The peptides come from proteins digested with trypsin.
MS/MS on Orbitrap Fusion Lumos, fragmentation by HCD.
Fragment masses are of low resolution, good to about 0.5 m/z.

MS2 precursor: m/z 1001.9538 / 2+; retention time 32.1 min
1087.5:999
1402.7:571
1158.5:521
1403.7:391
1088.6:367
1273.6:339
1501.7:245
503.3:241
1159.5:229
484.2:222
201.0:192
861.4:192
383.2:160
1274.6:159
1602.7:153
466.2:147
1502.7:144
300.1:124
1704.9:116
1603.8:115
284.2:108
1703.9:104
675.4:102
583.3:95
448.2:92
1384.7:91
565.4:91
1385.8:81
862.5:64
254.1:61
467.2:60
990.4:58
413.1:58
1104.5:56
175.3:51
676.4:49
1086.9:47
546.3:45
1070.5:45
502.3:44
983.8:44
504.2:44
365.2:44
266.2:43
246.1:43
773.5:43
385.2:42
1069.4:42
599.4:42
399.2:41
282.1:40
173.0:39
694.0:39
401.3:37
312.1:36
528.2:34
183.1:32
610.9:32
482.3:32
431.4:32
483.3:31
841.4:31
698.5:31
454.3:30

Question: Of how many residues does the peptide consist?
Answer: Peptide length = 18 residues.

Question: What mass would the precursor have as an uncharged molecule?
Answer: By the relation M = (m/z − 1.00728) × 2, M is 2001.893 Da.

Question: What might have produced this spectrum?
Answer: EAVTTVEDAPEWGDQEAR [firm]

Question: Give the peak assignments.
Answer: a2 at 173.0, y1 at 175.3, b2-H2O at 183.1, b2 at 201.0, y2 at 246.1, b3-H2O at 282.1, b3 at 300.1, b4-H2O at 383.2, b4 at 401.3, b5-H2O at 484.2, b5 at 502.3, y4 at 503.3, y4 isotope at 504.2, b6-H2O at 583.3, y6 at 675.4, y6 isotope at 676.4, y7 at 861.4, y7 isotope at 862.5, y8 at 990.4, y9-NH3 at 1070.5, y9 at 1087.5, y9 isotope at 1088.6, y10 at 1158.5, y10 isotope at 1159.5, y11 at 1273.6, y11 isotope at 1274.6, y12 at 1402.7, y12 isotope at 1403.7, y13 at 1501.7, y13 isotope at 1502.7, y14 at 1602.7, y14 isotope at 1603.8, y15 at 1703.9, y15 isotope at 1704.9

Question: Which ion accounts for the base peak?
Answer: The ion at m/z 1087.5 is y9, corresponding to the last 9 residues (PEWGDQEAR), charge 1+.

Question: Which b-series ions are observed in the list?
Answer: b2, b3, b4 and b5.

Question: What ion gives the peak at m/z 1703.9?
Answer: Ion: y15. m/z: 1703.9. Corresponds to the last 15 residues (TTVEDAPEWGDQEAR), charge 1+.